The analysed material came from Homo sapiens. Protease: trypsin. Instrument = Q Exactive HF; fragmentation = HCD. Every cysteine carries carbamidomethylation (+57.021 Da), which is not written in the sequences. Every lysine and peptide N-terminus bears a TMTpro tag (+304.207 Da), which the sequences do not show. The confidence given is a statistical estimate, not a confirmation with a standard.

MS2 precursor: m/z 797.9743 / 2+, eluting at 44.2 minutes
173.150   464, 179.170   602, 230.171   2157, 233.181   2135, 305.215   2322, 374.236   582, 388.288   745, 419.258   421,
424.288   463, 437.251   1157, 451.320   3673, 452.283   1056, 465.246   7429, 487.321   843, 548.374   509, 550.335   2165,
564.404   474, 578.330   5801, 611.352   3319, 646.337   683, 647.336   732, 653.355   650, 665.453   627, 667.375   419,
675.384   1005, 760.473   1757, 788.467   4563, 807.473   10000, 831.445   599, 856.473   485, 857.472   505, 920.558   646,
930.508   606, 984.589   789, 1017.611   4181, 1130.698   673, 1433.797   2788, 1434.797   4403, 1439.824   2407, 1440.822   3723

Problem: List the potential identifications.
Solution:
#1 CLPLPVCK [99%]

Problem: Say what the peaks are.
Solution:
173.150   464 [?], 179.170   602 [?], 230.171   2157 [?], 233.181   2135 [?], 305.215   2322 [tag ion], 374.236   582 [?], 388.288   745 [?], 419.258   421 [?],
424.288   463 [?], 437.251   1157 [a1], 451.320   3673 [y1], 452.283   1056 [?], 465.246   7429 [b1], 487.321   843 [?], 548.374   509 [?], 550.335   2165 [a2],
564.404   474 [?], 578.330   5801 [b2], 611.352   3319 [y2], 646.337   683 [?], 647.336   732 [?], 653.355   650 [?], 665.453   627 [?], 667.375   419 [?],
675.384   1005 [b3], 760.473   1757 [a4], 788.467   4563 [b4], 807.473   10000 [y4], 831.445   599 [?], 856.473   485 [?], 857.472   505 [?], 920.558   646 [y5],
930.508   606 [?], 984.589   789 [b6], 1017.611   4181 [y6], 1130.698   673 [y7], 1433.797   2788 [?], 1434.797   4403 [?], 1439.824   2407 [?], 1440.822   3723 [?]

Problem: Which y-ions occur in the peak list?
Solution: y1, y2, y4, y5, y6 and y7.

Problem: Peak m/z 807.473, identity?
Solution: Peak at m/z 807.473, assigned y4: the last 4 residues (PVCK), charge 1+.

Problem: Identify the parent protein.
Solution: RANBP2-like and GRIP domain-containing protein 1 (RGPD1, P0DJD0), residues 506 to 513 (other genes whose proteins hold it: 4).